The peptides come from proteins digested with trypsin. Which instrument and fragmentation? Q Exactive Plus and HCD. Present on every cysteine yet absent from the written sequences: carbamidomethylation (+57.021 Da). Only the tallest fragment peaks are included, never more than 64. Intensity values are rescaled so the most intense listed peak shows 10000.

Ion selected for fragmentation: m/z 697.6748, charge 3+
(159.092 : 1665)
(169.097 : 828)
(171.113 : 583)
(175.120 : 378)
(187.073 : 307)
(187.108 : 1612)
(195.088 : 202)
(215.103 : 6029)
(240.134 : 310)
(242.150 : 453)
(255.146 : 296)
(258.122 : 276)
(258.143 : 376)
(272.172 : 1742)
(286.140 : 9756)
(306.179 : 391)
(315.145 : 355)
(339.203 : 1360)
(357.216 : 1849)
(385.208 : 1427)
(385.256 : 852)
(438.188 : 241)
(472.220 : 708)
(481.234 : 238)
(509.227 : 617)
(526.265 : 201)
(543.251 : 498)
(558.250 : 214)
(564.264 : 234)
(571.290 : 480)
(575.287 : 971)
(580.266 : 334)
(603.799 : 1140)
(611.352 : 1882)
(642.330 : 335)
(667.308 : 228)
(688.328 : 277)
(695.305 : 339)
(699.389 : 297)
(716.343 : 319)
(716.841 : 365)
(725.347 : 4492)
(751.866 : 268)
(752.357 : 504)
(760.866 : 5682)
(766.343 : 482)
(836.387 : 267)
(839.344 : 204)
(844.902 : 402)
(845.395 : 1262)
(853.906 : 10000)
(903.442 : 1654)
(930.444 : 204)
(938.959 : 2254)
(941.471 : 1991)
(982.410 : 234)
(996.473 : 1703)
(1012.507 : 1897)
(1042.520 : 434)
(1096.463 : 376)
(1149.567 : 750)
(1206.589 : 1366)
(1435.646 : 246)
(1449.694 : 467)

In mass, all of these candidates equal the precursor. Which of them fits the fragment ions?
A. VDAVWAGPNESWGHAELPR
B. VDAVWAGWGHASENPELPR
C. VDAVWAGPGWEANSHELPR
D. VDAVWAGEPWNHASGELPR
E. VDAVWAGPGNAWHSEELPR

The answer is VDAVWAGWGHASENPELPR, option B. Match counts for b and y ions: 15 for A, 23 for B, 15 for C, 15 for D and 15 for E.

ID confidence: 99%
Assignments:
ion	m/z
y1 +R	175.120
y2 +P	272.172
y3 +L	385.256
y5 +PE	611.352
y5^2	306.179
y8 +SEN	941.471
y9 +A	1012.507
y10 +H	1149.567
y10^2	575.287
y11 +G	1206.589
y11^2	603.799
y13 +GW	1449.694
y13^2	725.347
y14^2 +A	760.866
y15^2 +W	853.906
y16^2 +V	903.442
y17^2 +A	938.959
y18^2 +D	996.473
b2 +VD	215.103
b3 +A	286.140
b4 +V	385.208
b5 +W	571.290
b6 +A	642.330
y2-NH3	255.146
y12-NH3^2	688.328
y13-H2O^2	716.343
y13-NH3^2	716.841
y14-H2O^2	751.866
y14-NH3^2	752.357
y15-H2O^2	844.902
y15-NH3^2	845.395
y17-NH3^2	930.444
a2	187.108
a3	258.143
a4	357.216
internal AV	171.113
internal DA	187.073
internal GH	195.088
internal WA	258.122
internal WAG	315.145
internal GWGH	438.188
internal DAVW	472.220
immonium W	159.092